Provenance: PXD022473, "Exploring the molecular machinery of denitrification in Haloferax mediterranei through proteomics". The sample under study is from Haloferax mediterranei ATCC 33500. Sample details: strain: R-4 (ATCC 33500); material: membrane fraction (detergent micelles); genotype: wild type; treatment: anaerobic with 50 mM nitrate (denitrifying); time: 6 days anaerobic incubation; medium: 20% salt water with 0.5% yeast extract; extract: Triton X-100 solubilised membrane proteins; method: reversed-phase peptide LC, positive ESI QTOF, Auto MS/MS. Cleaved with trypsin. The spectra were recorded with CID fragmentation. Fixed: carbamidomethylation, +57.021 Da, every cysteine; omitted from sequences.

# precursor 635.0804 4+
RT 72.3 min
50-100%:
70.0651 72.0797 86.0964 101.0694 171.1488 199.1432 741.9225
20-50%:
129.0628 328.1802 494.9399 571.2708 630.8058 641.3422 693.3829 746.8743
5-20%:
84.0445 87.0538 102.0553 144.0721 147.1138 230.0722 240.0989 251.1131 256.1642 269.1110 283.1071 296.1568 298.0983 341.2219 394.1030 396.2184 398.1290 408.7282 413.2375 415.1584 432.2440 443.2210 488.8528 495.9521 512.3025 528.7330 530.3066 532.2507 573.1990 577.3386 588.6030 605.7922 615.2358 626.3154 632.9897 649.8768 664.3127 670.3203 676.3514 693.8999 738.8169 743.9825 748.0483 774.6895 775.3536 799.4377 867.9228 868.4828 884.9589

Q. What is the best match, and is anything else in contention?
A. VVELAEQGNDPSQIGLALRDEGVK (0.90)

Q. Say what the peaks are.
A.
- imm. P, 70.0651
- imm. V, 72.0797
- imm. E-H2O, 84.0445
- imm. L/I, 86.0964
- imm. N, 87.0538
- imm. Q, 101.0694
- imm. E, 102.0553
- y1, 147.1138
- a2, 171.1488
- b2, 199.1432
- b3, 328.1802
- y7++, 408.7282
- int VELA, 413.2375
- y4, 432.2440
- y14+++, 494.9399
- b5, 512.3025
- y11-NH3++, 577.3386
- y18+++, 632.9897
- b6, 641.3422
- y12++, 649.8768
- y13++, 693.3829
- y14++, 741.9225
- y15++, 799.4377
- y17++, 884.9589